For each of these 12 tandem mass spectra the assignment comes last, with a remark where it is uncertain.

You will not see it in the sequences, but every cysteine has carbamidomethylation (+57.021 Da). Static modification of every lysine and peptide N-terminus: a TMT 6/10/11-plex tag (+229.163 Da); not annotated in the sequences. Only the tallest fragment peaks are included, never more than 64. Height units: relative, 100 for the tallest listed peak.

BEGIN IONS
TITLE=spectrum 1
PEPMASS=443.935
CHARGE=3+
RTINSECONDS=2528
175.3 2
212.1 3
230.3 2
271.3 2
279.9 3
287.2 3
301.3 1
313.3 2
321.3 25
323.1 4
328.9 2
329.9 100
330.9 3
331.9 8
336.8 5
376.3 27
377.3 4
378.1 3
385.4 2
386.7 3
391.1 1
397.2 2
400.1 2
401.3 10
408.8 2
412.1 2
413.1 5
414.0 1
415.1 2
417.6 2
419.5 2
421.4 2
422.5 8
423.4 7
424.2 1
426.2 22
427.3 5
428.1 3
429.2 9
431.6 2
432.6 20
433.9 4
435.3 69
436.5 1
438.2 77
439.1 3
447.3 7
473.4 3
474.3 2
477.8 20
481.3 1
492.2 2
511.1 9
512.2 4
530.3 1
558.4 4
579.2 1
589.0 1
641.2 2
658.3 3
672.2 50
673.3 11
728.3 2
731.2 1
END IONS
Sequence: GTGLNPNAK (prob. 0.95)
PTMs: only the fixed ones
Stretches of unproven order: T2-L4, P6-N7
Peak identities: y4^2+ (329.9); p-H2O^3+ (438.2); b5 (672.2); y1 (376.3); b8^2+ (477.8); b5 iso1 (673.3); y2-H2O (429.2); y2 (447.3); b5^2+ (336.8); y1 iso1 (377.3); b4 (558.4); b4^2+ (279.9); y5^2+ (386.7); b1 (287.2); y4 (658.3)

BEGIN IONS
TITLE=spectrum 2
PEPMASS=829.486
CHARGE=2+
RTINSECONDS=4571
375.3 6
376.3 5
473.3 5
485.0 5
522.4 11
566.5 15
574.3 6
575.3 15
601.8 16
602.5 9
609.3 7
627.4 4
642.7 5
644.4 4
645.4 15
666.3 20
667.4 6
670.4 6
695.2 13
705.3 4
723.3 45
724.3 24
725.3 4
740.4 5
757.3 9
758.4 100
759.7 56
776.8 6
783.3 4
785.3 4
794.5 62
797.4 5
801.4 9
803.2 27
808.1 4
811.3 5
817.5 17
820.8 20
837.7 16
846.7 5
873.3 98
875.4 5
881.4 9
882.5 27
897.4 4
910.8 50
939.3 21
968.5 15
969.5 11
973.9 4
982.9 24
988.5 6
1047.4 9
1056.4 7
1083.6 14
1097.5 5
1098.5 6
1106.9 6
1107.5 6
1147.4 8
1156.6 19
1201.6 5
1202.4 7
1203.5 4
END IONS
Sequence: NINVLNADAQK (prob. 0.90)
PTMs: only the fixed ones
Stretches of unproven order: N1-I2, N3-V4, A9-K11
Peak identities: b7 (968.5); y3 (575.3); b8 (1083.6); b7 iso1 (969.5); y7 (988.5); b4 (670.4); y6 (875.4); y9 (1201.6); b5 (783.3); b6 (897.4)

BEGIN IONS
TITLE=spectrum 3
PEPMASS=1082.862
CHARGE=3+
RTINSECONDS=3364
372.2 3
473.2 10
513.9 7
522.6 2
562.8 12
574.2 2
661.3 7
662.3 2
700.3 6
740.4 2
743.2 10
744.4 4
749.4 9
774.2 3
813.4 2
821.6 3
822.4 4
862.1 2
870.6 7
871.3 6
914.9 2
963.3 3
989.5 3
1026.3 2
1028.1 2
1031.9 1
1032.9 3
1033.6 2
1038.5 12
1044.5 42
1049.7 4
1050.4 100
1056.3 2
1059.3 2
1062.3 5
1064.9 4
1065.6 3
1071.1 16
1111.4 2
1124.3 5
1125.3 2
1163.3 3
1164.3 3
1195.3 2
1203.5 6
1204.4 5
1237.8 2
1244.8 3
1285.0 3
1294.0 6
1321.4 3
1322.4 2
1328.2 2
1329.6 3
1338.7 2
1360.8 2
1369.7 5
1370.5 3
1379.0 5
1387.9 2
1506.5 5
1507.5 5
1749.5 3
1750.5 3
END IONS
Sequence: SKS[Phospho]PADSGNDQDANGTSSSQLSTPK (prob. 0.80) / S[Phospho]KSPADSGNDQDANGTSSSQLSTPK (prob. 0.20)
Too few site-determining ions to place the modification firmly.
Peak identities (top candidate): p-H3PO4^3+ (1050.4); b6^2+ (562.8); b3-H3PO4 (743.2); y2 (473.2); b10^2+ (749.4); b6-H3PO4^2+ (513.9); y4 (661.3); b12^2+ (870.6); b10-H3PO4^2+ (700.3); y22^2+ (1203.5); y13 iso1 (1507.5); y13 (1506.5); b3-H3PO4 iso1 (744.4); b12-H3PO4^2+ (822.4); y5 (774.2); y9 (1163.3); y11 (1321.4); y15 (1749.5); y15 iso1 (1750.5); b14^2+ (963.3); y7 (989.5); y9 iso1 (1164.3); b21-H3PO4^2+ (1244.8); b3-H3PO4^2+ (372.2); y3 (574.2); y11 iso1 (1322.4); y4 iso1 (662.3)

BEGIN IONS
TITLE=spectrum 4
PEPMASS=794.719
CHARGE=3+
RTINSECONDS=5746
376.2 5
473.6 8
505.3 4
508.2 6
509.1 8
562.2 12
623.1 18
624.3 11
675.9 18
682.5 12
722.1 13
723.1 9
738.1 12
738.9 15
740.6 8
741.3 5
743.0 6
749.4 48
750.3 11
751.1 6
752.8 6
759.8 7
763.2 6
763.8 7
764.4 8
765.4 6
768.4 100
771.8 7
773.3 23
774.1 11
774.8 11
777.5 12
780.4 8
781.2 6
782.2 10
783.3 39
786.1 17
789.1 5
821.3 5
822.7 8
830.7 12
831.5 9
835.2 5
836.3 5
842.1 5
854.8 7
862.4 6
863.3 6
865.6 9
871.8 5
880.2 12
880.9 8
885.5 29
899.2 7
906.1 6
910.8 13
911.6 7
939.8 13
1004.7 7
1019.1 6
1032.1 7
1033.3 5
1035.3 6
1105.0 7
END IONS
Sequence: EYLDLTASNNFYVDDFAR (prob. 0.90)
PTMs: only the fixed ones
Stretches of unproven order: E1-L5, T6-N10, D15-R18
Peak identities: b11^2+ (749.4); y7 (885.5); b10^2+ (675.9); y5 (623.1); y6 (722.1); b11-H2O^2+ (740.6); b5 (863.3); y4 (508.2)

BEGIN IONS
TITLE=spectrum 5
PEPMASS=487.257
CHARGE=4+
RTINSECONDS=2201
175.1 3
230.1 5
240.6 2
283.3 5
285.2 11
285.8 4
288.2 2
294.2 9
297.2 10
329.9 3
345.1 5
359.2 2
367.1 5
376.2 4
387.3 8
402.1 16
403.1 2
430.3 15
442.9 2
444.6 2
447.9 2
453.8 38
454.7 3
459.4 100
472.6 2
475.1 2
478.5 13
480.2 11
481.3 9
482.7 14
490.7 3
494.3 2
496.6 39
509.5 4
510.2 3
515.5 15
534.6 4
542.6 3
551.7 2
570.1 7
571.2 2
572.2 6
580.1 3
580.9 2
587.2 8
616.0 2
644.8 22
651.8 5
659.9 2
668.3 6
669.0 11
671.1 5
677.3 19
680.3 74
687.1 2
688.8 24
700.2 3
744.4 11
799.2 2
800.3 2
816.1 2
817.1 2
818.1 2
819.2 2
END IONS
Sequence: HLLGAEHGDEAQGGGLR (prob. 0.99)
PTMs: only the fixed ones
Stretches of unproven order: G4-D9, G15-L16
Peak identities: y5 (459.4); b11^2+ (680.3); b12^3+ (496.6); b11^3+ (453.8); b10^2+ (644.8); y14^2+ (677.3); y4 (402.1); b13^3+ (515.5); b10^3+ (430.3); p-H2O^4+ (482.7); b12^2+ (744.4); b2 or y10^2+ (480.2); b3^2+ (297.2); y6^2+ (294.2); y6 (587.2); b9^3+ (387.3); y3 (345.1); b1 (367.1); y1 (175.1); b2^2+ (240.6); y4 iso1 (403.1)

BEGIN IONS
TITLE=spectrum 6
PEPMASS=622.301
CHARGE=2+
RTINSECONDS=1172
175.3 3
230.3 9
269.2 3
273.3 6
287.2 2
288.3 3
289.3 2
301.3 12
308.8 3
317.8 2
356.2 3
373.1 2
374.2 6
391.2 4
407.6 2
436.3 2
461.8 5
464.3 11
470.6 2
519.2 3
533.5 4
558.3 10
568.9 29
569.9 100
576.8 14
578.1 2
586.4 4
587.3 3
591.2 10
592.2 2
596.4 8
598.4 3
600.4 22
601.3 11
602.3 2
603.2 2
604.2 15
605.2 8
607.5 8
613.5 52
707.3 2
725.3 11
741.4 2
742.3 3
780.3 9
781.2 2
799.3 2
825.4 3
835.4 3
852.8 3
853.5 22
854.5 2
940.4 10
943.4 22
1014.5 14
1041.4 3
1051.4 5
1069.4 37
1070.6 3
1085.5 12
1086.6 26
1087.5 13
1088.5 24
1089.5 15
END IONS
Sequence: AYCTQSER (prob. 0.99)
PTMs: only the fixed ones
Stretches of unproven order: C3-T4
Peak identities: p-H2O^2+ (613.5); b7 (1069.4); y7 (943.4); b5 (853.5); b1 (301.3); b2 (464.3); b4 (725.3); b6 (940.4); y6 (780.3); a3 (596.4); y3-NH3 (374.2); a1 (273.3); b7-H2O (1051.4); y3 (391.2); b7 iso1 (1070.6); y1 (175.3); y4 (519.2); a5 (825.4); b5-H2O (835.4); y3-H2O (373.1); a2 (436.3); b5 iso1 (854.5); b4-H2O (707.3); y2-NH3 (287.2); y6 iso1 (781.2)

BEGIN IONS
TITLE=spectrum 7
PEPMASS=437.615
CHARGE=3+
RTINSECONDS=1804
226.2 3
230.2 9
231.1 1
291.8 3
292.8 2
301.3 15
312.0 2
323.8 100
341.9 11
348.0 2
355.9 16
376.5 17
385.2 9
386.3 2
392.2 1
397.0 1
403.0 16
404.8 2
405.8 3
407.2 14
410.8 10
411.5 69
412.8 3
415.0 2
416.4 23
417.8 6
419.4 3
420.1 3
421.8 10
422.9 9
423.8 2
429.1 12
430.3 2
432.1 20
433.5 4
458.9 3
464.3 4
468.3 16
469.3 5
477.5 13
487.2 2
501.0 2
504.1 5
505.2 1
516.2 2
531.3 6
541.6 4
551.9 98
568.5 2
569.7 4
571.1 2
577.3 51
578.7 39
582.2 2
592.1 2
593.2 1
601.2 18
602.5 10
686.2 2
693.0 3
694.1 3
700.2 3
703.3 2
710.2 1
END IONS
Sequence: RVPQPQK (prob. 0.90)
PTMs: only the fixed ones
Stretches of unproven order: R1-P3, P5-K7
Peak identities: y3 (601.2); b6^2+ or b2-NH3 (468.3); b4^2+ (355.9); y3^2+ (301.3); b3 (582.2)

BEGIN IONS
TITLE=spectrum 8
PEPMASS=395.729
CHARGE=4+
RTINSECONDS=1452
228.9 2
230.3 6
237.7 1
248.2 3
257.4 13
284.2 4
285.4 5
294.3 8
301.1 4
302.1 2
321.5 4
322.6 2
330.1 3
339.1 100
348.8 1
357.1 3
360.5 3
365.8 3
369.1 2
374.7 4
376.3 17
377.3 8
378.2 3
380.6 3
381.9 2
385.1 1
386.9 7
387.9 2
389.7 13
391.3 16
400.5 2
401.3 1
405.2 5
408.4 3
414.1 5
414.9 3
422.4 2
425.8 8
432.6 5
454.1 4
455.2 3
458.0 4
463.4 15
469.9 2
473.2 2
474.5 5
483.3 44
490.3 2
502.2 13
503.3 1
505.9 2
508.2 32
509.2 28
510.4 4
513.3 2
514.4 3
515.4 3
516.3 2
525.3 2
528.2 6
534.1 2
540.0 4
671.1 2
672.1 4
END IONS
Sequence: GNTLDHSLHK (prob. 0.95)
PTMs: only the fixed ones
Stretches of unproven order: G1-T3, D5-L8
Peak identities: y6^2+ (483.3); y1 (376.3); p-H2O^4+ (391.3); b3 (502.2); y2^2+ (257.4); y2 (513.3); b3 iso1 (503.3)

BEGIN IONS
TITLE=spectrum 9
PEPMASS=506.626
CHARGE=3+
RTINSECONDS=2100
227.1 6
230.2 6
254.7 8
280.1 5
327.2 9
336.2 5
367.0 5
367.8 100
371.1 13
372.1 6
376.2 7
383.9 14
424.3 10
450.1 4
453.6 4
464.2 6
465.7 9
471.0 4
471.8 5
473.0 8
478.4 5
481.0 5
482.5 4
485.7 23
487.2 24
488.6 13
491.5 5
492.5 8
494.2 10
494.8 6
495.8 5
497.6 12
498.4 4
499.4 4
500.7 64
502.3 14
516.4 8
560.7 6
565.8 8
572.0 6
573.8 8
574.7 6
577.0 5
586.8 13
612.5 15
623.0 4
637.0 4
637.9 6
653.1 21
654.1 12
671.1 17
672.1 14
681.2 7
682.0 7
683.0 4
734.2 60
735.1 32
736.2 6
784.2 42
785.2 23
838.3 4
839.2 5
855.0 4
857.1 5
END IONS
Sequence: GTVPSLPEHPVR (prob. 0.99)
PTMs: only the fixed ones
Stretches of unproven order: G1-V3, P4-S5, P7-E8, P10-R12
Peak identities: y6^2+ (367.8); p-H2O^3+ (500.7); y6 (734.2); b6 (784.2); y6 iso1 (735.1); b3 (487.2); b6 iso1 (785.2); b5-H2O (653.1); b5 (671.1); y3 (371.1); y7^2+ (424.3); y4^2+ (254.7); y9^2+ (516.4)

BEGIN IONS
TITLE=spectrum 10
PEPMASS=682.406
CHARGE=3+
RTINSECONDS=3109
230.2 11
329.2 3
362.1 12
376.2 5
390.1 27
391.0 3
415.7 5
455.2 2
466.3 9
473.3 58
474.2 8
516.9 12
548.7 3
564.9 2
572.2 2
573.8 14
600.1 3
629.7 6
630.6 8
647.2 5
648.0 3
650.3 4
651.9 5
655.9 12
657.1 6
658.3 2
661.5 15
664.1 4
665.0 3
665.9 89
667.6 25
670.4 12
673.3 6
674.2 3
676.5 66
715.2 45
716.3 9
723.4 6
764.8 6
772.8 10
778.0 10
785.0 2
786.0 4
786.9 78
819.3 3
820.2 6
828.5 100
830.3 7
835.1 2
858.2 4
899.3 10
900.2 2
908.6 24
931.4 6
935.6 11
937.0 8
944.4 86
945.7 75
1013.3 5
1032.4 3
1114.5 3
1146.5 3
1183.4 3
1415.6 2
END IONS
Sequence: CPLDALNTTKPK (prob. 0.99)
PTMs: only the fixed ones
Stretches of unproven order: P2-L3
Peak identities: y11^2+ (828.5); y8^2+ (665.9); b10^2+ (786.9); p-H2O^3+ (676.5); y2 (473.3); b4 (715.2); b1 (390.1); y6^2+ (573.8); a1 (362.1); y5^2+ (516.9); b10-H2O^2+ (778.0); b6 (899.3); y4^2+ (466.3); b4 iso1 (716.3); y2 iso1 (474.2); y7^2+ (630.6); y3 (830.3); y9^2+ (723.4); y4 (931.4); y1 (376.2); y3^2+ (415.7); b7 (1013.3); b1 iso1 (391.0); y6 (1146.5); b8-H2O^2+ (548.7); b8 (1114.5); b6 iso1 (900.2); a3 (572.2); y6-H2O^2+ (564.9); y2-H2O (455.2)

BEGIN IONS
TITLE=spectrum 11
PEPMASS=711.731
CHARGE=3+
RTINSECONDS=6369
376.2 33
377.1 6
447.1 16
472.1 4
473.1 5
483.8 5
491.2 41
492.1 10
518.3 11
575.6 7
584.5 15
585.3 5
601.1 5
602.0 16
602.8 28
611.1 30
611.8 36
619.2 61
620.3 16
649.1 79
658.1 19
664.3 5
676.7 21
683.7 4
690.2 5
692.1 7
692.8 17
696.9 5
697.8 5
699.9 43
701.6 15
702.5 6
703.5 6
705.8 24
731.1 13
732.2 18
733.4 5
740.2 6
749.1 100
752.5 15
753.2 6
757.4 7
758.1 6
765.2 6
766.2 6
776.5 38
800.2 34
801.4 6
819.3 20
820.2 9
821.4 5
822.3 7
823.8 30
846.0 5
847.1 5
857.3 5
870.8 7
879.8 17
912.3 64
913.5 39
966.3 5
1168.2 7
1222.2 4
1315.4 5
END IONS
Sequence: FLFAGFPGTFSLQDK (prob. 0.99)
PTMs: only the fixed ones
Stretches of unproven order: F1-F3, A4-G5, P7-T9
Peak identities: y12^2+ (749.1); b6 (912.3); y3 (619.2); y2 (491.2); y9^2+ (611.8); y1 (376.2); p-H2O^3+ (705.8); y5 (819.3); b10^2+ (658.1); y4 (732.2); b14^2+ (879.8); b11-H2O^2+ or b11-NH3^2+ (692.8); y3 iso1 (620.3); y3-NH3 or y9-H2O^2+ (602.0); b11^2+ (701.6); b9^2+ (584.5); y2 iso1 (492.1); y5 iso1 (820.2); b5 (765.2); y6 (966.3); b4-H2O (690.2); y6^2+ (483.8); y3-H2O (601.1); y4 iso1 (733.4); b2-H2O (472.1)

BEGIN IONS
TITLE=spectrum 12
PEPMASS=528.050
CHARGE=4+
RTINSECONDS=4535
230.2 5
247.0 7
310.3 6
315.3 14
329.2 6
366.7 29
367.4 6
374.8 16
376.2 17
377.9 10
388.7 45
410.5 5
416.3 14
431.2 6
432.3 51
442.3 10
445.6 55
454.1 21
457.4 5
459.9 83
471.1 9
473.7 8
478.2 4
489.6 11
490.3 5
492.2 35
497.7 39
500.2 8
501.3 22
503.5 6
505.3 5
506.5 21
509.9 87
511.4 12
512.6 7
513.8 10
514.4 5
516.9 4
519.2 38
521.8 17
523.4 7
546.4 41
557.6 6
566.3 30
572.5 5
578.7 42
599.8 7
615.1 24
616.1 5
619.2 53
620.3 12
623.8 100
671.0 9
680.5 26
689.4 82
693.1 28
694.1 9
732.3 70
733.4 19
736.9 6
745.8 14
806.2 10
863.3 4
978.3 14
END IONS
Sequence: YLLLMDLQDRNEK (prob. 0.99)
PTMs: only the fixed ones
Stretches of unproven order: Y1-L3, D9-N11
Peak identities: y8^2+ (623.8); y6^2+ (509.9); y9^3+ (459.9); y9^2+ (689.4); b4 (732.3); y5^2+ (445.6); y3 or b3 (619.2); b7^2+ (546.4); y10^3+ (497.7); y7^2+ (566.3); y9-H2O^2+ (680.5); b4 iso1 (733.4); y1 (376.2); y8^3+ (416.3); b6 (978.3); y10^2+ or b10^2+ (745.8); b6^2+ (489.6); y7^3+ (377.9); y2 (505.3); b5 (863.3); a2 (478.2)

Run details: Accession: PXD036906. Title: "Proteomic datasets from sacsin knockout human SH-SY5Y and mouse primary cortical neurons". Sample organism: Mus musculus. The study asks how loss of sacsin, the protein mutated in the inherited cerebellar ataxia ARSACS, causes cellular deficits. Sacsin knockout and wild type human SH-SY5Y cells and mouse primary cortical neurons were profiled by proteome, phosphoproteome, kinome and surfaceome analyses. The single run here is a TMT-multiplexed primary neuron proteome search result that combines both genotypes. Peptides were generated by digestion with trypsin. Fragmentation | CID. Expect fragment mass errors of up to 0.5 m/z.